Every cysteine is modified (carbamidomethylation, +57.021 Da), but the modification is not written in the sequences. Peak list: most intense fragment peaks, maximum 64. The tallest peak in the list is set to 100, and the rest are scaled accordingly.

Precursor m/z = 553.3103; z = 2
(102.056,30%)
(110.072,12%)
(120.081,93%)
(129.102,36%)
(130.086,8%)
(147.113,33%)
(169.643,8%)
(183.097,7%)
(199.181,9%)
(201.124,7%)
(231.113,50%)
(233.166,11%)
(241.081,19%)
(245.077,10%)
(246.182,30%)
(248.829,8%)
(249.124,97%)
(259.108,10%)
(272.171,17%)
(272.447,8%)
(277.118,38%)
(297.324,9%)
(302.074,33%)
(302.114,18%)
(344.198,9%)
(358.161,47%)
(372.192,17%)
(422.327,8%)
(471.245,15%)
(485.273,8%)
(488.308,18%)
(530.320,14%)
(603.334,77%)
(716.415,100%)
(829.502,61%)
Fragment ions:
102.056 → a1
120.081 → F immonium
129.102 → y1-H2O
130.086 → y1-NH3
147.113 → y1
245.077 → internal DE
246.182 → y2
249.124 → a2
259.108 → b2-H2O
277.118 → b2
358.161 → internal LDE
372.192 → b3-H2O
471.245 → internal LLDE
485.273 → b4-H2O
488.308 → y4
603.334 → y5
716.415 → y6
829.502 → y7
Leading candidate: EFLLDEIVK
Reliability: confident, 99%
Also possible: n/a
Mods: none
Chemical formula: C52H84N10O16
Theoretical neutral mass: 1104.6067 Da
Residues the ladder does not order: E1-F2, E6-I7

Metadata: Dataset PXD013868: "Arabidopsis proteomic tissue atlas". Derived from Arabidopsis thaliana. Recorded for this sample: strain: Columbia-0; genotype: wild type. The proteins were cleaved with trypsin. Instrument and fragmentation method: Q Exactive HF, HCD.